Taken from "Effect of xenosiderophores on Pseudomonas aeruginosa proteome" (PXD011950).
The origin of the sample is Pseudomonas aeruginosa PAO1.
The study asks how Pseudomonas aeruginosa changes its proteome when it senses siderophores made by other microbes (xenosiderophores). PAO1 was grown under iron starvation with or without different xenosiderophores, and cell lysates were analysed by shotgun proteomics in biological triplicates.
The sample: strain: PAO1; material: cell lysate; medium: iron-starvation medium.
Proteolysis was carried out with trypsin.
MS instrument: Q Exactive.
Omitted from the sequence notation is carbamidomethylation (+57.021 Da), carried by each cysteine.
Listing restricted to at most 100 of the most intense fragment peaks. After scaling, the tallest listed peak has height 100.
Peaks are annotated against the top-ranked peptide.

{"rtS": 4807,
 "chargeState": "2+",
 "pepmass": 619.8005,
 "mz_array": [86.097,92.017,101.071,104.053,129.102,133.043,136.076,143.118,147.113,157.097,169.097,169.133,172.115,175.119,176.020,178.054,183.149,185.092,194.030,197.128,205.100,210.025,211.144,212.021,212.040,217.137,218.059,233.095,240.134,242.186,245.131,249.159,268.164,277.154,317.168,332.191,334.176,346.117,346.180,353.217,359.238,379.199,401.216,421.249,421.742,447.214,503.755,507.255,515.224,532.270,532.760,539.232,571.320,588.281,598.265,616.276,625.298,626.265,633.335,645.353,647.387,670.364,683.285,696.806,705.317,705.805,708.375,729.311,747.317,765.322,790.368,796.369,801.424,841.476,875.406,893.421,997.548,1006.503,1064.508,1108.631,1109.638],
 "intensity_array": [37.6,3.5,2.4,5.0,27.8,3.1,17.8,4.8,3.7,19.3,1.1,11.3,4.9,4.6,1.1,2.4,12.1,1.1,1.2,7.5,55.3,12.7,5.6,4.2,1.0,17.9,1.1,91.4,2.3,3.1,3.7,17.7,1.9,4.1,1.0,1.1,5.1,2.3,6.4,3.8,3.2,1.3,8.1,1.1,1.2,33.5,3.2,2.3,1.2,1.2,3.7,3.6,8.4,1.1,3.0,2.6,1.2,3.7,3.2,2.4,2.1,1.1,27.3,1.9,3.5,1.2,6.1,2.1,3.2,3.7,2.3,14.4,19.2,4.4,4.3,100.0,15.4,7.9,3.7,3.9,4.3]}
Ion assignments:
y1+ 147.113
y3+ 379.199
y4+ 539.232
y5+ 626.265
y6+ 683.285
y7+ 796.369
y8+ 893.421
y8++ 447.214
y9+ 1006.503
y9++ 503.755
b2+ 233.095
b3+ 346.180
y1-H2O+ 129.102
y8-H2O+ 875.406
a2+ 205.100
internal IP-CO 183.149
internal IP 211.144
internal MI-CO 217.137
internal MI 245.131
internal PLG 268.164
internal PLGSC 515.224
internal PLGSCT 616.276
Imm-L/I 86.097
Imm-M 104.053
Imm-C(cam) 133.043
Candidate sequences:
* TMIPLGSCTMK (0.99)
Mass error: -0.4 ppm; Matched intensity: 65%; From protein: Glycine dehydrogenase (decarboxylating) 1 (gcvP1, Q9I137); Measured neutral mass: 1237.586 Da; Residues whose order the peaks leave open: T1-M2, T9-M10
Looks chimeric with: YIGICGQGPSDHPDLAR/3 at m/z 619.30, with y1+ 175.119, b2+ 277.154, b3+ 334.176, y3+ 359.238, y5+ 571.320, y6+ 708.375, y10+ 1064.508